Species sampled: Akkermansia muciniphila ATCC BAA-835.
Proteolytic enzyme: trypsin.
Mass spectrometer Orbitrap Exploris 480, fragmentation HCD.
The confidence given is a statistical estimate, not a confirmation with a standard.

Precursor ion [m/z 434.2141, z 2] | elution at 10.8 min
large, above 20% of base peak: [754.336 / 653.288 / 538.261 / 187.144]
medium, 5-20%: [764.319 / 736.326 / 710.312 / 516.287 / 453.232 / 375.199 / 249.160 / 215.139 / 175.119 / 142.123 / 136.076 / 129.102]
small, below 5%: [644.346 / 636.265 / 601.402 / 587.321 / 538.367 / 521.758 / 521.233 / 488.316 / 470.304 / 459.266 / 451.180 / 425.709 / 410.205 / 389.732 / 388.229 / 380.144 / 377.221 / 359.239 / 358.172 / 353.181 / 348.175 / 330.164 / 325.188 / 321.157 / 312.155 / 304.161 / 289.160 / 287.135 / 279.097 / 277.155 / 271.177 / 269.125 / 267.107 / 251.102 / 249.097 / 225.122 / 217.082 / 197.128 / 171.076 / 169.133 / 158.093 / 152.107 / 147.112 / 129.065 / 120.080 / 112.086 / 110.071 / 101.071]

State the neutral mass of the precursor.
Mass (neutral) 866.414 Da, computed as (m/z − 1.00728) × 2.

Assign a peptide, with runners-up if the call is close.
1) ITDYAER	very strong, 99%

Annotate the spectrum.
y6: 754.336
y5: 653.288
y4: 538.261
a2: 187.144
y1: 175.119
b2: 215.139
immonium Y: 136.076
y3: 375.199
y6-H2O: 736.326
y1-NH3: 158.093
y3-NH3: 358.172
b2-H2O: 197.128
y5-NH3: 636.265
internal-TD: 217.082
y2-NH3: 287.135
y2: 304.161
y4-NH3: 521.233
internal-DY-CO: 251.102
b3-H2O: 312.155
internal-DY: 279.097
b3: 330.164
internal-TDYA: 451.180
internal-TDY: 380.144
immonium R-NH3: 112.086

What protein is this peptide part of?
Leucine--tRNA ligase (leuS, B2UM29), residues 231 to 237.

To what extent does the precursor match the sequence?
The deviation from the calculated m/z of 434.2140 is +0.3 ppm.

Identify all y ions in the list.
y1, y2, y3, y4, y5 and y6.

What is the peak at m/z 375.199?
The signal at m/z 375.199 is annotated y3: the last 3 residues (AER), charge 1+.